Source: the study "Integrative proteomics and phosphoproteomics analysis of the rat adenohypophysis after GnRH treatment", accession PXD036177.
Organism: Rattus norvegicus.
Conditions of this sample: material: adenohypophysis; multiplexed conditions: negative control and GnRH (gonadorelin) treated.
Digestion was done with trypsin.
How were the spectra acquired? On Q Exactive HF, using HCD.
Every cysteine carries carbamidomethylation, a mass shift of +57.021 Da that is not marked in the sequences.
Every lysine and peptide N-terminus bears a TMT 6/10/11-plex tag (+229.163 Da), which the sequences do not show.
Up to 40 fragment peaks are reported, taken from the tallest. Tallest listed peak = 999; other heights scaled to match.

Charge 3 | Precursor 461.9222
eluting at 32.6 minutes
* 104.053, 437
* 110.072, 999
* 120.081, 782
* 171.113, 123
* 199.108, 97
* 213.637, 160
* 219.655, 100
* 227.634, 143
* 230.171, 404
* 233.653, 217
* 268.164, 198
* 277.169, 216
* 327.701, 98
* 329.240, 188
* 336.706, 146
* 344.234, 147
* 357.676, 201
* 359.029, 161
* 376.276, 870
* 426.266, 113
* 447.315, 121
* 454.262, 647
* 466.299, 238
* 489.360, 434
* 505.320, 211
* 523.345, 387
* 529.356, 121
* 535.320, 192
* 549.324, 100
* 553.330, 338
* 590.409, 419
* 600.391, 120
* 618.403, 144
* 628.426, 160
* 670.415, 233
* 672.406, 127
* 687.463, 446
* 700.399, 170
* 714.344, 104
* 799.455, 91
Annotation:
| m/z | ion |
|---|---|
| 104.05 | Imm-M |
| 110.07 | Imm-H |
| 120.08 | Imm-F |
| 227.63 | b2^2+ |
| 230.17 | intact tag |
| 357.68 | b4^2+ |
| 376.28 | y1 |
| 426.27 | a2 |
| 454.26 | b2 |
| 523.35 | y2 |
| 670.42 | y3 |
| 714.34 | b4 |
| 799.46 | y4 |
Hits:
  SHMEFFK, very high
Modified residues: only the fixed ones
Elemental formula: C59[13C]8H100N12[15N]2O15S
Explained intensity: 51%
Cleavages seen: 5 of 6
Residues whose order the peaks leave open: S1-H2